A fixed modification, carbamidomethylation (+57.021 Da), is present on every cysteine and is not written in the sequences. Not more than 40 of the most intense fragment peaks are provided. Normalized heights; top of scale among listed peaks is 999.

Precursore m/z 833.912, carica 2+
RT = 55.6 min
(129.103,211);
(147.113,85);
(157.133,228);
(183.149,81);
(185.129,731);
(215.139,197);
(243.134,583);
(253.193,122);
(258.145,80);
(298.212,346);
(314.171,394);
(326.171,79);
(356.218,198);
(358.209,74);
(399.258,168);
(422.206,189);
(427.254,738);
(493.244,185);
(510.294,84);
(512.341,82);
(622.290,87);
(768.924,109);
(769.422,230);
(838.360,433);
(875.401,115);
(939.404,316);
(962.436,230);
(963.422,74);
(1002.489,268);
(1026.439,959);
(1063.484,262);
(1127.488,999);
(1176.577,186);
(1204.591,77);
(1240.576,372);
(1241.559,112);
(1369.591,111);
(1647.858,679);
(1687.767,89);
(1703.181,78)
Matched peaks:
1127.49	y10
1026.44	y9
427.25	b4
185.13	b2
243.13	int LE
838.36	y7
314.17	int ALE
1240.58	y11
298.21	b3
939.40	y8
1063.48	y10-CH4SO
962.44	y9-CH4SO
157.13	a2
129.10	y1-H2O
356.22	int LEL
215.14	int LT
422.21	y3
1176.58	y11-CH4SO
493.24	y4
399.26	a4
622.29	y5
147.11	y1
258.15	y2-NH3
358.21	y3-CH4SO
ID: LALELTSTSEEAM[Oxidation]QK - 99%
Formula: C69H119N17O28S | Calculated mass: 1665.8131 Da | Share of listed intensity explained: 78% | Bond coverage: 11 of 14 | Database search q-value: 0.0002 | Source protein: Occludin-Related Y (ORY, Q5LJN3) | Position in protein: 108-122 | Taxon: Drosophila melanogaster | Neutral mass: 1665.809 Da | Residues whose order the peaks leave open: L1-A2, S9-E10, M13-Q14

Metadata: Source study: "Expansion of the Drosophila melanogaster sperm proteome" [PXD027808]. organism=Drosophila melanogaster. Recorded for this sample: strain: w1118; material: sperm from seminal vesicles; time: 7 days old; medium: cornmeal medium. Digested with trypsin. Spectra were acquired on Q Exactive.